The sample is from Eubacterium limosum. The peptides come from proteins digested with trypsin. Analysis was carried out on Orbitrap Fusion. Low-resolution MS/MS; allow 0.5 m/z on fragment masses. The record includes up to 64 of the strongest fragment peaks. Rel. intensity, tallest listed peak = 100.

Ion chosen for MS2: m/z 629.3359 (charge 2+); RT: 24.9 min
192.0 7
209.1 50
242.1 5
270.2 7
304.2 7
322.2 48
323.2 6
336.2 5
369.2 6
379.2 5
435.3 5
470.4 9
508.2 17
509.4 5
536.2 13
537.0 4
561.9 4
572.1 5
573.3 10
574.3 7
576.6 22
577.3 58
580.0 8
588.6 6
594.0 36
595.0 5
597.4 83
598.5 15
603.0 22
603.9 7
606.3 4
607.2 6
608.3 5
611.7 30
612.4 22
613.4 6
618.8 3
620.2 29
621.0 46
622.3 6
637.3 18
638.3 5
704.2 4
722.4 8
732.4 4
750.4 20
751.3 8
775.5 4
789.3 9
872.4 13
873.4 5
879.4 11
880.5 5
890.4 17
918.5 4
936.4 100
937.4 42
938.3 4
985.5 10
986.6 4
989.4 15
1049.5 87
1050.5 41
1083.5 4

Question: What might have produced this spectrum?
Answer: AHIGELTTLM[Oxidation]R
Estimated confidence: 99%

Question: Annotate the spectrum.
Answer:
- 192.0: b(2)-NH3
- 209.1: b(2)
- 322.2: b(3) or y(2)
- 379.2: b(4)
- 435.3: y(3)
- 508.2: b(5)
- 509.4: b(5) isotope
- 536.2: y(4)
- 594.0: y(10) 2+
- 637.3: y(5)
- 638.3: y(5) isotope
- 704.2: b(7)-H2O
- 722.4: b(7)
- 732.4: y(6)-H2O
- 750.4: y(6)
- 751.3: y(6) isotope
- 879.4: y(7)
- 880.5: y(7) isotope
- 936.4: y(8)
- 937.4: y(8) isotope
- 1049.5: y(9)
- 1050.5: y(9) isotope
- 1083.5: b(10)